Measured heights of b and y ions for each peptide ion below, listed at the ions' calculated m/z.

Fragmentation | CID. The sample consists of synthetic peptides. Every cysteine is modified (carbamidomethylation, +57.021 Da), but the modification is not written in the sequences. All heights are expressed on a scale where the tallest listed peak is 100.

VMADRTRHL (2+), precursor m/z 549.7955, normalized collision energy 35
-----
231.116 <6> (b2)
269.161 <21> (y2)
341.709 <95> (y5++)
399.222 <3> (y6++)
415.719 <25> (b7++)
417.180 <3> (b4)
425.262 <40> (y3)
434.741 <8> (y7++)
484.248 <100> (b8++)
500.261 <4> (y8++)
526.310 <10> (y4)
573.281 <7> (b5)
674.329 <2> (b6)
682.411 <2> (y5)
830.430 <20> (b7)
-----

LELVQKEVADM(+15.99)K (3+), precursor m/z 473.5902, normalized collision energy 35
-----
240.610 <2> (y4++)
243.134 <29> (b2)
290.144 <1> (y5++)
294.148 <19> (y2)
356.218 <8> (b3)
409.175 <4> (y3)
418.713 <4> (y7++)
420.745 <16> (b7++)
455.286 <8> (b4)
480.212 <17> (y4)
482.742 <6> (y8++)
505.798 <2> (b9++)
532.276 <17> (y9++)
563.311 <13> (b10++)
579.281 <12> (y5)
583.345 <3> (b5)
588.818 <100> (y10++)
653.340 <27> (y11++)
708.323 <4> (y6)
711.440 <2> (b6)
840.483 <5> (b7)
-----

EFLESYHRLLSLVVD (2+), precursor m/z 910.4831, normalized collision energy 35
-----
531.754 <1> (b8++)
532.298 <1> (y5)
588.296 <3> (b9++)
606.277 <1> (b5)
607.848 <1> (y10++)
645.382 <18> (y6)
651.364 <1> (y11++)
688.354 <19> (b11++)
715.886 <4> (y12++)
744.896 <52> (b12++)
758.466 <2> (y7)
769.340 <2> (b6)
772.428 <4> (y13++)
794.430 <100> (b13++)
843.964 <81> (b14++)
845.962 <6> (y14++)
1051.626 <6> (y9)
1062.500 <5> (b8)
1175.584 <4> (b9)
1214.689 <4> (y10)
1288.668 <19> (b10)
1301.721 <4> (y11)
1375.700 <1> (b11)
1430.764 <1> (y12)
1488.785 <3> (b12)
1587.853 <1> (b13)
-----

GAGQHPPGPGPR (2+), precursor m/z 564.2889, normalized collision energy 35
-----
186.087 <2> (b3)
314.146 <3> (b4)
323.159 <2> (b7++)
339.190 <8> (y7++)
407.720 <11> (y8++)
426.246 <3> (y4)
451.205 <52> (b5)
471.749 <3> (y9++)
477.233 <1> (b11++)
483.267 <7> (y5)
500.260 <9> (y10++)
535.778 <4> (y11++)
548.258 <7> (b6)
580.320 <9> (y6)
645.310 <1> (b7)
677.373 <100> (y7)
702.332 <2> (b8)
814.432 <12> (y8)
856.406 <2> (b10)
-----

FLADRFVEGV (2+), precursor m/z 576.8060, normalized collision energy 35
-----
175.108 <10> (y2)
261.160 <30> (b2)
304.150 <18> (y3)
332.197 <6> (b3)
403.219 <7> (y4)
411.211 <7> (y7++)
425.235 <4> (b7++)
446.730 <3> (y8++)
447.224 <7> (b4)
489.756 <27> (b8++)
503.272 <3> (y9++)
518.267 <39> (b9++)
550.287 <5> (y5)
603.325 <9> (b5)
706.388 <7> (y6)
750.393 <11> (b6)
821.415 <17> (y7)
849.462 <96> (b7)
892.452 <100> (y8)
978.504 <64> (b8)
1005.536 <3> (y9)
1035.526 <10> (b9)
-----

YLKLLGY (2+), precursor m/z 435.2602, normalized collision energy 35
-----
182.081 <16> (y1)
239.103 <19> (y2)
277.155 <29> (b2)
344.723 <2> (b6++)
352.187 <7> (y3)
353.729 <2> (y6++)
405.250 <2> (b3)
465.271 <2> (y4)
518.334 <4> (b4)
593.366 <100> (y5)
631.418 <22> (b5)
688.439 <15> (b6)
706.450 <10> (y6)
-----

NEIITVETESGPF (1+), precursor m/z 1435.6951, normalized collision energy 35
-----
407.193 <3> (y4)
470.261 <3> (b4)
536.235 <3> (y5)
637.283 <19> (y6)
670.377 <17> (b6)
766.325 <67> (y7)
799.420 <53> (b7)
865.394 <42> (y8)
900.467 <42> (b8)
966.441 <25> (y9)
1029.510 <86> (b9)
1079.526 <31> (y10)
1116.542 <100> (b10)
1173.563 <86> (b11)
1192.610 <17> (y11)
1270.616 <11> (b12)
-----

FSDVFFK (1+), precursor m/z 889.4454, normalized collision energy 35
-----
294.181 <31> (y2)
350.135 <24> (b3)
441.250 <92> (y3)
449.203 <29> (b4)
540.318 <100> (y4)
596.271 <62> (b5)
655.345 <29> (y5)
742.377 <8> (y6)
743.340 <39> (b6)
-----

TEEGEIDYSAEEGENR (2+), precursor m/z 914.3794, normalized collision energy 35
-----
289.162 <3> (y2)
360.140 <3> (b3)
417.162 <2> (b4)
418.204 <3> (y3)
475.226 <22> (y4)
546.204 <8> (b5)
604.269 <27> (y5)
641.781 <13> (y11++)
659.288 <16> (b6)
733.311 <28> (y6)
734.813 <3> (y13++)
774.315 <21> (b7)
799.334 <32> (y14++)
804.348 <33> (y7)
863.856 <1> (y15++)
891.380 <79> (y8)
937.379 <15> (b8)
1024.411 <10> (b9)
1054.444 <50> (y9)
1095.448 <10> (b10)
1169.471 <100> (y10)
1224.490 <14> (b11)
1282.555 <48> (y11)
1353.533 <15> (b12)
1410.554 <2> (b13)
1411.597 <5> (y12)
1468.619 <16> (y13)
1539.597 <8> (b14)
1597.661 <6> (y14)
1653.640 <4> (b15)
-----

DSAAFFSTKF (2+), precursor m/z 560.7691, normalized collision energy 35
-----
166.086 <17> (y1)
203.066 <2> (b2)
274.103 <5> (b3)
294.181 <5> (y2)
345.140 <11> (b4)
395.229 <4> (y3)
478.230 <25> (b9++)
482.261 <10> (y4)
492.209 <21> (b5)
629.329 <15> (y5)
639.277 <39> (b6)
726.309 <4> (b7)
776.398 <18> (y6)
827.357 <11> (b8)
847.435 <8> (y7)
918.472 <5> (y8)
955.452 <100> (b9)
-----

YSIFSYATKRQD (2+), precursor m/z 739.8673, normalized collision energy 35
-----
251.103 <6> (b2)
262.103 <2> (y2)
359.696 <2> (y6++)
364.187 <5> (b3)
418.204 <28> (y3)
441.227 <6> (y7++)
484.743 <12> (y8++)
511.255 <4> (b4)
531.269 <3> (b9++)
546.299 <22> (y4)
558.278 <49> (y9++)
598.287 <4> (b5)
609.319 <24> (b10++)
614.820 <62> (y10++)
647.347 <49> (y5)
658.336 <46> (y11++)
673.349 <36> (b11++)
718.384 <67> (y6)
761.350 <3> (b6)
832.388 <4> (b7)
881.448 <62> (y7)
933.435 <9> (b8)
968.480 <100> (y8)
1061.530 <2> (b9)
1115.548 <55> (y9)
1217.631 <16> (b10)
1228.632 <6> (y10)
1315.664 <1> (y11)
-----

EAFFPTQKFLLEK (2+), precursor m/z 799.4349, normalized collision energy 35
-----
276.155 <3> (y2)
348.155 <12> (b3)
389.239 <5> (y3)
495.224 <4> (b4)
502.324 <5> (y4)
503.800 <3> (y8++)
552.327 <19> (y9++)
625.861 <30> (y10++)
649.392 <7> (y5)
699.395 <20> (y11++)
734.914 <9> (y12++)
777.487 <7> (y6)
821.383 <1> (b7)
905.545 <4> (y7)
1006.593 <6> (y8)
1096.546 <3> (b9)
1103.646 <100> (y9)
1209.630 <7> (b10)
1250.714 <11> (y10)
1322.714 <7> (b11)
1397.783 <1> (y11)
1451.757 <6> (b12)
-----

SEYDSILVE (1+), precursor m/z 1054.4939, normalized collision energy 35
-----
495.172 <5> (b4)
675.356 <3> (y6)
695.288 <19> (b6)
808.372 <44> (b7)
838.419 <3> (y7)
907.441 <100> (b8)
-----

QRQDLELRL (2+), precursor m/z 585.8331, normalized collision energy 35
-----
285.167 <6> (b2)
288.203 <17> (y2)
379.724 <9> (y6++)
401.287 <83> (y3)
520.286 <100> (b8++)
521.804 <3> (y8++)
528.253 <63> (b4)
530.330 <40> (y4)
641.337 <6> (b5)
643.414 <51> (y5)
758.441 <3> (y6)
770.379 <69> (b6)
883.463 <6> (b7)
886.499 <9> (y7)
-----